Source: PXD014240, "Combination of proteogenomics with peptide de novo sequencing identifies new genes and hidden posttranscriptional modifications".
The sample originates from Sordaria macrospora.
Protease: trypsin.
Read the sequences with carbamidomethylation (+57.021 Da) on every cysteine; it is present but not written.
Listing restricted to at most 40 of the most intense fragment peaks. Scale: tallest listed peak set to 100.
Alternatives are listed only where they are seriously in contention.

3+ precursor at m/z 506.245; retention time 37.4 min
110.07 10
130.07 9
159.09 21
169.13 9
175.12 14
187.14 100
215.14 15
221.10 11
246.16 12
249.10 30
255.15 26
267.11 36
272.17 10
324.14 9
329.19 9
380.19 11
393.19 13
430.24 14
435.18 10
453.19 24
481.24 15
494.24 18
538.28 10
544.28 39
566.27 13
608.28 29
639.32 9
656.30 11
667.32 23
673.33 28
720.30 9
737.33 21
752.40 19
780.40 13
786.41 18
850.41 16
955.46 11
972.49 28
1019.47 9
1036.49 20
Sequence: TLEHWLENTM(+15.99)AR, near certain, 99%
Elemental formula: C65H101N19O21S | Intensity explained: 86% | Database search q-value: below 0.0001 | Species: Sordaria macrospora | Neutral mass: 1515.713 Da
What each peak is: 159.09 immonium W | 175.12 y_1 | 187.14 a_2 | 215.14 b_2 | 246.16 y_2 | 249.10 internal EH-H2O | 267.11 internal EH | 324.14 internal HW | 329.19 y_3-CH4SO | 380.19 internal LEH | 393.19 y_3 | 430.24 y_4-CH4SO | 435.18 internal EHW-H2O | 453.19 internal EHW | 481.24 b_4 | 494.24 y_4 | 544.28 y_5-CH4SO | 566.27 internal LEHW | 608.28 y_5 | 639.32 a_5 | 667.32 b_5 | 673.33 y_6-CH4SO | 720.30 y_6-NH3 | 737.33 y_6 | 752.40 a_6 | 780.40 b_6 | 786.41 y_7-CH4SO | 850.41 y_7 | 972.49 y_8-CH4SO | 1019.47 y_8-NH3 | 1036.49 y_8